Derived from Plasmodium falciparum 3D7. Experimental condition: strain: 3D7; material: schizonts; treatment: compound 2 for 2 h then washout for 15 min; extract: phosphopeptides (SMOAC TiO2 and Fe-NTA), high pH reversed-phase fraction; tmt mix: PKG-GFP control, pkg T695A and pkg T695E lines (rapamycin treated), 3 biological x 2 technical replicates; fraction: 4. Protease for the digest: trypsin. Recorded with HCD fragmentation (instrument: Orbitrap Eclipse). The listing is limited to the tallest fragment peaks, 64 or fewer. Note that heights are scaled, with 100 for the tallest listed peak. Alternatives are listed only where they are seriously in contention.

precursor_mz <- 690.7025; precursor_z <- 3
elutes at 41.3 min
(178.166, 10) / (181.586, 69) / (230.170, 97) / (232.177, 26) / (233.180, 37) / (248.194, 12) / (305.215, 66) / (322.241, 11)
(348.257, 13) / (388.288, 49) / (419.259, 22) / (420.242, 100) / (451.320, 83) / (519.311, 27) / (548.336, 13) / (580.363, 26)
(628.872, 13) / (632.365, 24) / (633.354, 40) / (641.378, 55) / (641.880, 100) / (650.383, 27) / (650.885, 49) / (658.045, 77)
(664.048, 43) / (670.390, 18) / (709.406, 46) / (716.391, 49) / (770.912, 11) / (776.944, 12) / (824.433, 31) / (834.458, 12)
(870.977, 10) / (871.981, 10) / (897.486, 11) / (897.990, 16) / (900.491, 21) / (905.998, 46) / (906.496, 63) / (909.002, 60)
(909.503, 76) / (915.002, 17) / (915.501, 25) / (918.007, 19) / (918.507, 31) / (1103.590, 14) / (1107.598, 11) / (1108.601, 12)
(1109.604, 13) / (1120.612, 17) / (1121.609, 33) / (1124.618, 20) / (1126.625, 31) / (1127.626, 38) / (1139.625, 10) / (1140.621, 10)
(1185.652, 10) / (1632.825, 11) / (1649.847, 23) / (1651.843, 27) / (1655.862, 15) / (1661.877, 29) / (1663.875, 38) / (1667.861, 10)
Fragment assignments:
305.215  tag ion
420.242  b1
451.320  y1
519.311  b2
580.363  y2
628.872  y5^2
632.365  b6-H3PO4^2
633.354  b3
658.045  p-H3PO4^3
670.390  y6-H3PO4^2
709.406  y3
716.391  b4-H3PO4
776.944  y8-H3PO4^2
824.433  y4
Peptide matches: {"(+304.21)-DVNT(+79.97)K(+304.21)DEEK(+304.21)": "99%"}
Elemental formula: C67[13C]21H148N15[15N]6O32P; Calculated mass: 2069.0864 Da; Bond coverage: 8 of 8; Protein: PUB domain-containing protein, putative (PF3D7_0931400, C0H579); Location: 56-64; Observed mass: 2069.086 Da